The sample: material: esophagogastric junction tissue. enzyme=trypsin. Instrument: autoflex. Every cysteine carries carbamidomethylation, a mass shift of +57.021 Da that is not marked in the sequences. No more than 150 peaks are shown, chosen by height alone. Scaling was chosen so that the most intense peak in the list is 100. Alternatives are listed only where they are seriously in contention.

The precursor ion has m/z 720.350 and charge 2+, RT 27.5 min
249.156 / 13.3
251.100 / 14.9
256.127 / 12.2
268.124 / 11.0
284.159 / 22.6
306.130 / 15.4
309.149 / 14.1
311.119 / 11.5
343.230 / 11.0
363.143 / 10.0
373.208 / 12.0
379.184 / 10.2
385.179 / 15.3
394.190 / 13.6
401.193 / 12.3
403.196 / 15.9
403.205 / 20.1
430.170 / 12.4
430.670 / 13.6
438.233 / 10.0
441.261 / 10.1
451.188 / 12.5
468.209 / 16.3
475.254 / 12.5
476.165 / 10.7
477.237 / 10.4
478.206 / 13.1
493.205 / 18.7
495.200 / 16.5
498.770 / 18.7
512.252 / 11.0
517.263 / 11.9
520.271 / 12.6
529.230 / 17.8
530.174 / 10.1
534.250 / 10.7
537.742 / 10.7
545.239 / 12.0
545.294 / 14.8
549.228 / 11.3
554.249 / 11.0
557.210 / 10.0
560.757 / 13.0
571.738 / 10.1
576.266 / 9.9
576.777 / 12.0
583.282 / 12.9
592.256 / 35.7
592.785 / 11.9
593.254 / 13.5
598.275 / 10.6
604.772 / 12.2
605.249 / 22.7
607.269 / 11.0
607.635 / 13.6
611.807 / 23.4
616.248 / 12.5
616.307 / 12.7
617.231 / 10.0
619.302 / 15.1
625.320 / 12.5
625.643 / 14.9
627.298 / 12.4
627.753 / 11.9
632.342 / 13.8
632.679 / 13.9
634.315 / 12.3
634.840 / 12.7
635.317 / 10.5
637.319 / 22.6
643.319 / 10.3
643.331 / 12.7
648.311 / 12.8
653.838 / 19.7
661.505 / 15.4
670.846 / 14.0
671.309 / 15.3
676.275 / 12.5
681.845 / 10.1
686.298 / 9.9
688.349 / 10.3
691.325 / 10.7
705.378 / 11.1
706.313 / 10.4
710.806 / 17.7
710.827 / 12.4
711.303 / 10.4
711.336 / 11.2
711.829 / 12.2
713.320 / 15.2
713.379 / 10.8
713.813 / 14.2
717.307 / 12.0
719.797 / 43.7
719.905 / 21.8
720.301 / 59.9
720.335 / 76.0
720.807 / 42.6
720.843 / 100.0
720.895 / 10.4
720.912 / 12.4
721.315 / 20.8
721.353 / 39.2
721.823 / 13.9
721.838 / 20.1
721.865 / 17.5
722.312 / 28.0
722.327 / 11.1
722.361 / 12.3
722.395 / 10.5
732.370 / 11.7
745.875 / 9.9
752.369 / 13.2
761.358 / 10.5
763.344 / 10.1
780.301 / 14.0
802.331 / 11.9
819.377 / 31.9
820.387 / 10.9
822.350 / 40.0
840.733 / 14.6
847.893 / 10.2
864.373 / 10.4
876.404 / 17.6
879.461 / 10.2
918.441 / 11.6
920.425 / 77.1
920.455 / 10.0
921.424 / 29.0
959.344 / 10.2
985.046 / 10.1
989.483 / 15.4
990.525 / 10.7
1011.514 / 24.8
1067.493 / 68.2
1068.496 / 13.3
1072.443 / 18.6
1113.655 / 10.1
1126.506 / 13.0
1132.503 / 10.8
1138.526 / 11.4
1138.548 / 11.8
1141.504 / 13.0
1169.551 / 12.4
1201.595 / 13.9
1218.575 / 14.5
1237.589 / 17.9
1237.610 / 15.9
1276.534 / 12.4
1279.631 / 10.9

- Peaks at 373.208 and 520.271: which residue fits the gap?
  The gap equals 147.063 and corresponds to phenylalanine (F), which has a residue mass of 147.068.

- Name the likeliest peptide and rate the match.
  TTVAFTQVNSEDK
Probability: 99%

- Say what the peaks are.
  b3-H2O = 284.159; b4 = 373.208; y7-H2O(2+) = 401.193; y4 = 478.206; b5 = 520.271; y9(2+) = 534.250; y10-H2O(2+) = 560.757; y5 = 592.256; y5 M+1 = 593.254; y11(2+) = 619.302; y6 = 691.325; b7-NH3 = 732.370; y7 = 819.377; y7 M+1 = 820.387; y8 = 920.425; y8 M+1 = 921.424; y9 = 1067.493; y9 M+1 = 1068.496; y10 = 1138.548; y11 = 1237.610

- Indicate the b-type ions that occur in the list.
  b4 and b5.

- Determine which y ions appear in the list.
  y4, y5, y6, y7, y8, y9, y10 and y11.